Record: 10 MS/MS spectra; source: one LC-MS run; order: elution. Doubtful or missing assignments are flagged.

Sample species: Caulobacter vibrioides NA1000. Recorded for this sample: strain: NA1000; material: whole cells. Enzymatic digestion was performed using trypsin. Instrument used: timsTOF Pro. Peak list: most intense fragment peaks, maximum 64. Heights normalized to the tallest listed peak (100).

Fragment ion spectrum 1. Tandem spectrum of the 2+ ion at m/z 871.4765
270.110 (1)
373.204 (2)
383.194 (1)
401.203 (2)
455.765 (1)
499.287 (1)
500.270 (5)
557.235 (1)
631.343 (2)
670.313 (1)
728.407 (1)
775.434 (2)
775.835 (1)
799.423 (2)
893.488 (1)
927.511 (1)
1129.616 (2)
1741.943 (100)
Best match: ATDIVLASRPSNQELK, probability 90%
Identified fragments: 270.110: b3-H2O, 383.194: b4-H2O, 401.203: b4, 499.287: y4-H2O, 500.270: b5, 631.343: y5, 927.511: b9, 1129.616: y10, 1741.943: p

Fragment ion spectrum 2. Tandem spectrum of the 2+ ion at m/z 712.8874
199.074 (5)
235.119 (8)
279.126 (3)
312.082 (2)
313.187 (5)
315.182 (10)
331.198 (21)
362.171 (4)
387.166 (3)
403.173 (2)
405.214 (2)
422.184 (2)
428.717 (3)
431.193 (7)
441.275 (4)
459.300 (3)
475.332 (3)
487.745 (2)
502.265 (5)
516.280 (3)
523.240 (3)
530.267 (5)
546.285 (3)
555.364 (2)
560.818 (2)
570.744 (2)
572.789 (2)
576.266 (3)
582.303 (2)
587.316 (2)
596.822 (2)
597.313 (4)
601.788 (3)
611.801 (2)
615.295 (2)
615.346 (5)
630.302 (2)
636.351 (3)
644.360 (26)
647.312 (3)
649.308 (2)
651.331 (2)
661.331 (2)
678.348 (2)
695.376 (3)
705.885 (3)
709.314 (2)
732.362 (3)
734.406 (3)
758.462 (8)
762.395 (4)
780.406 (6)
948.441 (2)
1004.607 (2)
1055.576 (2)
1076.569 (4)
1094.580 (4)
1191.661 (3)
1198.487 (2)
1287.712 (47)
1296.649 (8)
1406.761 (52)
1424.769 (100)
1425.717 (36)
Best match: HPADFVLWKPSK, probability 99%
Identified fragments: 235.119: b2, 313.187: y3-H2O, 331.198: y3, 362.171: int DFV, 403.173: b4-H2O, 431.193: int PADF, 587.316: b10-H2O²⁺, 644.360: y11²⁺, 649.308: b6-H2O, 758.462: y6, 762.395: b7-H2O, 780.406: b7, 1076.569: b9-H2O, 1094.580: b9, 1287.712: y11, 1424.769: p

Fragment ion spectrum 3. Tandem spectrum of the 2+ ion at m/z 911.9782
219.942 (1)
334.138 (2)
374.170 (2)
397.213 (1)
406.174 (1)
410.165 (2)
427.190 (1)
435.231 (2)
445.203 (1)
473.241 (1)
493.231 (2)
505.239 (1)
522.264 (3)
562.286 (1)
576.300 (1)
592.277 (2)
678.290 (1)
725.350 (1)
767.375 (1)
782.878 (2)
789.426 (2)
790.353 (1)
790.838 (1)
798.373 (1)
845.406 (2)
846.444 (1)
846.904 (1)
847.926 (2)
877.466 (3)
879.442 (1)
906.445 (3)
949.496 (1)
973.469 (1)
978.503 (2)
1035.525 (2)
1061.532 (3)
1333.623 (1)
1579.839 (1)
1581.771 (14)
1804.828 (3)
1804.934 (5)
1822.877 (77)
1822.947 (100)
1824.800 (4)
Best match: KLPEFFANSPAVSPYR, probability 90%
Identified fragments: 435.231: y3, 505.239: y4-NH3, 522.264: y4, 782.878: y14-NH3²⁺, 789.426: y7, 847.926: y15²⁺, 973.469: y9-NH3, 1061.532: y10, 1581.771: y14, 1822.947: p

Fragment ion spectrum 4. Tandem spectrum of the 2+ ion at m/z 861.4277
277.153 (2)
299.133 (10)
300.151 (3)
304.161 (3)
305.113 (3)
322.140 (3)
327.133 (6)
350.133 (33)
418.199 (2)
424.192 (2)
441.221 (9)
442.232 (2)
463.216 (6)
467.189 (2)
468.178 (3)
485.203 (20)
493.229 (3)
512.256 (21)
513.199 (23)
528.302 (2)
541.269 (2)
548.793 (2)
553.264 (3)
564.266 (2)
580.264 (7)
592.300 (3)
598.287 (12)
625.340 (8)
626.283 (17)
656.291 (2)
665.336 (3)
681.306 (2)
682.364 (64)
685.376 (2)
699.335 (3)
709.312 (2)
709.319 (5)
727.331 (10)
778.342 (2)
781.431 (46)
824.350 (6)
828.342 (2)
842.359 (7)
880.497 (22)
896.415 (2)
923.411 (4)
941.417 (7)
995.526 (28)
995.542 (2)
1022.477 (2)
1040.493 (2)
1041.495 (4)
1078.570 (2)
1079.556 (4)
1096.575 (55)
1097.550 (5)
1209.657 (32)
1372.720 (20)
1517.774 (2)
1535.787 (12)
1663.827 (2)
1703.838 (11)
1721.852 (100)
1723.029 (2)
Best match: GEYYLTDVVGLAHER, probability 99%
Identified fragments: 277.153: int YL, 304.161: y2, 322.140: a3, 327.133: int YY, 350.133: b3, 424.192: y3-NH3, 441.221: y3, 485.203: a4, 493.229: int YLTD, 512.256: y4, 513.199: b4, 541.269: int YYLT, 548.793: y10²⁺, 598.287: a5, 625.340: y5, 626.283: b5, 665.336: y6-NH3, 682.364: y6, 699.335: a6, 709.319: b6-H2O, 727.331: b6, 781.431: y7, 824.350: b7-H2O, 842.359: b7, 880.497: y8, 923.411: b8-H2O, 941.417: b8, 995.526: y9, 1022.477: b9-H2O, 1040.493: b9, 1078.570: y10-H2O, 1079.556: y10-NH3, 1096.575: y10, 1209.657: y11, 1372.720: y12, 1517.774: y13-H2O, 1535.787: y13, 1721.852: p

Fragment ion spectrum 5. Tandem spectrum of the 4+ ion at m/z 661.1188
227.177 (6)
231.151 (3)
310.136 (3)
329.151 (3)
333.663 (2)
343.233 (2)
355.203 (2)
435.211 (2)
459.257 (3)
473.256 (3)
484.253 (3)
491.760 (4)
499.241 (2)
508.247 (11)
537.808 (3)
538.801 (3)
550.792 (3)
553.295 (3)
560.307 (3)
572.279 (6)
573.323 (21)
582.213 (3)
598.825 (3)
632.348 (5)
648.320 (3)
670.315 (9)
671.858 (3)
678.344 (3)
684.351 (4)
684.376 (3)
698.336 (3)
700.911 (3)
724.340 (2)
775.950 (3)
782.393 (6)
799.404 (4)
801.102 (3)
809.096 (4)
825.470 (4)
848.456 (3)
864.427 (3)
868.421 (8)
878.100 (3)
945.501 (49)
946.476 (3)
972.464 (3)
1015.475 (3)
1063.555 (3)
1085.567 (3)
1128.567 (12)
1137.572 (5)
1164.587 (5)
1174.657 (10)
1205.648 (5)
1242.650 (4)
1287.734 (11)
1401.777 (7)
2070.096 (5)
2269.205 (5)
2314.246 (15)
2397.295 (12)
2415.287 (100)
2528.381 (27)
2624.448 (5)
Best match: LLTGERPEPTFLITKPFQPETVK, probability 90%
Identified fragments: 227.177: b2, 343.233: int ITK, 473.256: y8²⁺, 573.323: y5, 684.351: y6-NH3, 700.911: y12²⁺, 848.456: y7, 945.501: y8, 1174.657: y10, 1287.734: y11, 2314.246: y20, 2397.295: y21-H2O, 2415.287: y21, 2528.381: y22

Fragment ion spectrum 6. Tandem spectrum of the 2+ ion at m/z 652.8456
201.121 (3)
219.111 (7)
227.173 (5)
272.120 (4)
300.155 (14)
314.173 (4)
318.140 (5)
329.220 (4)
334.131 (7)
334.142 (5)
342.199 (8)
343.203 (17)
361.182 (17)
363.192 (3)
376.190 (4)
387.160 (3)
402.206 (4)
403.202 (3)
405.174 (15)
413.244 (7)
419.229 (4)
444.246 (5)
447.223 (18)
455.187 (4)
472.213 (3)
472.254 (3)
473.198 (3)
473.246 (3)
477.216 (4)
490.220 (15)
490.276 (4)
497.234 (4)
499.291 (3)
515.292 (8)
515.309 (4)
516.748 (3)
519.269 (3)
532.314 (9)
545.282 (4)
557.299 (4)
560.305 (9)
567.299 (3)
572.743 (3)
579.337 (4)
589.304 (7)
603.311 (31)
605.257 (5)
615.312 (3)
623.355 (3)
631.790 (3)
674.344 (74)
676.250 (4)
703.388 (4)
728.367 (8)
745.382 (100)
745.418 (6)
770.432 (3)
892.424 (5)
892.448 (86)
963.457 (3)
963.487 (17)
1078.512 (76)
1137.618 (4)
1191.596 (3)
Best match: LLDAFAAIEADR, probability 99%
Identified fragments: 219.111: int AF, 227.173: b2, 300.155: int LDA, 314.173: int AIE, 342.199: b3, 361.182: y3, 405.174: int DAFA, 447.223: int LDAF, 472.213: y4-H2O, 473.198: y4-NH3, 473.246: y9-H2O²⁺, 490.220: y4, 532.314: a5, 560.305: b5, 603.311: y5, 674.344: y6, 745.382: y7, 892.448: y8, 963.487: y9, 1078.512: y10, 1191.596: y11

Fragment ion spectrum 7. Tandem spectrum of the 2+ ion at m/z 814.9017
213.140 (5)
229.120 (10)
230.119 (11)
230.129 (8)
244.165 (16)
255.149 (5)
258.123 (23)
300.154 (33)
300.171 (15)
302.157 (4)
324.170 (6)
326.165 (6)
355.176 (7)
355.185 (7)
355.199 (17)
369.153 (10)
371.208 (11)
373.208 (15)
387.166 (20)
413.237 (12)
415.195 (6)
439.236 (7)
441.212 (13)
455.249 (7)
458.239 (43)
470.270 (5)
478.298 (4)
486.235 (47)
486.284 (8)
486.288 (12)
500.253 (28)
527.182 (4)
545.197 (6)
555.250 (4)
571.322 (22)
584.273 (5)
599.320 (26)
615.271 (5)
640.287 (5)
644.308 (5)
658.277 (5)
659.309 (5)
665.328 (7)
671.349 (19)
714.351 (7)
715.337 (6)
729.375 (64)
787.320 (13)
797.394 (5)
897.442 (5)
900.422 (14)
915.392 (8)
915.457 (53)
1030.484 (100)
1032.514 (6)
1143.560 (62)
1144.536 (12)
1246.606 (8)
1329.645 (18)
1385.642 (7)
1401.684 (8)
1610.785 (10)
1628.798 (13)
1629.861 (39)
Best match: VEAWLDWGGEIEPK, probability 99%
Identified fragments: 229.120: b2, 230.129: int AW-CO, 244.165: y2, 258.123: int AW, 300.154: b3, 300.171: int WL, 355.199: y3-H2O, 369.153: int EAW-H2O, 371.208: int AWL, 373.208: y3, 387.166: int EAW, 415.195: int WLD, 458.239: y8²⁺, 486.235: b4, 486.288: y4, 500.253: int EAWL, 571.322: a5, 599.320: b5, 665.328: y11²⁺, 714.351: b6, 729.375: y7, 897.442: y8-H2O, 900.422: b7, 915.457: y8, 1030.484: y9, 1143.560: y10, 1329.645: y11, 1385.642: b12, 1628.798: p

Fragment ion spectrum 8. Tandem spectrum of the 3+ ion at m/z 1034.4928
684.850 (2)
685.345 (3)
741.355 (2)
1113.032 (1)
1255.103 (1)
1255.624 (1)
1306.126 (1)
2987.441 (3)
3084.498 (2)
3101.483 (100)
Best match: DGPHSVWVHEFVLDDPAGEHIVFDEVR, probability 60%
Identified fragments: 684.850: y12²⁺, 1255.103: y21²⁺, 3101.483: p

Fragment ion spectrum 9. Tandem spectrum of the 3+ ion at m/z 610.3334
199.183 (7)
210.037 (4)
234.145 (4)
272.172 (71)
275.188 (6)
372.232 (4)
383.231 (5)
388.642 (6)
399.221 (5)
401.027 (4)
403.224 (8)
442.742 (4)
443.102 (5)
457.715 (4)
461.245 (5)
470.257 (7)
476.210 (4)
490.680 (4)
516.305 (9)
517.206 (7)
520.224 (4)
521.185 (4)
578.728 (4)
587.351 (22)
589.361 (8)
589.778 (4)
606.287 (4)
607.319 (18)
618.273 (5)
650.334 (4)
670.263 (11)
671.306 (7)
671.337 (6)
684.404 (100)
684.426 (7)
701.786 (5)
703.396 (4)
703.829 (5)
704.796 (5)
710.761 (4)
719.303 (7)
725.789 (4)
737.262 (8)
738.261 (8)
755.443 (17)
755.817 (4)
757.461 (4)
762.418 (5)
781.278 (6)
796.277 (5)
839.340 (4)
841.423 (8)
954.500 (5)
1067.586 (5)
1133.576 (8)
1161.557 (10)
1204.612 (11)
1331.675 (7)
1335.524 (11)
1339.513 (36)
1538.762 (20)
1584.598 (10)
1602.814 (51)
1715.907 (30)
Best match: LLAVDLAHYALYVDPR, probability 90%
Identified fragments: 199.183: a2, 272.172: y2, 399.221: int LAVD, 762.418: y6, 1067.586: b10, 1133.576: y9, 1204.612: y10, 1602.814: y14, 1715.907: y15

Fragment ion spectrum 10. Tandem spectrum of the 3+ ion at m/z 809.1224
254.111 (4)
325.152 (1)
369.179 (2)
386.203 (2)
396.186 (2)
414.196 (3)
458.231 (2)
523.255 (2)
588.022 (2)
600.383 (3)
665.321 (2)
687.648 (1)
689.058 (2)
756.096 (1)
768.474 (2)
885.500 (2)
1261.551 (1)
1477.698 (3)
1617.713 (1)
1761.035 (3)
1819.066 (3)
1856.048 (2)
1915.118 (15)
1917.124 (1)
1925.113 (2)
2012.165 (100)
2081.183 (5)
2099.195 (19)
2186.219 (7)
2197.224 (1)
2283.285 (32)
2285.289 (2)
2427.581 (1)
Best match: AAPSSPPGPQPLTLLGLTLRPGER, probability 90%
Identified fragments: 369.179: int PSSP, 386.203: a5, 396.186: b5-H2O, 414.196: b5, 458.231: y4, 665.321: b8, 768.474: y14²⁺, 1761.035: y16, 1915.118: y18, 2012.165: y19, 2081.183: y20-H2O, 2099.195: y20, 2186.219: y21, 2283.285: y22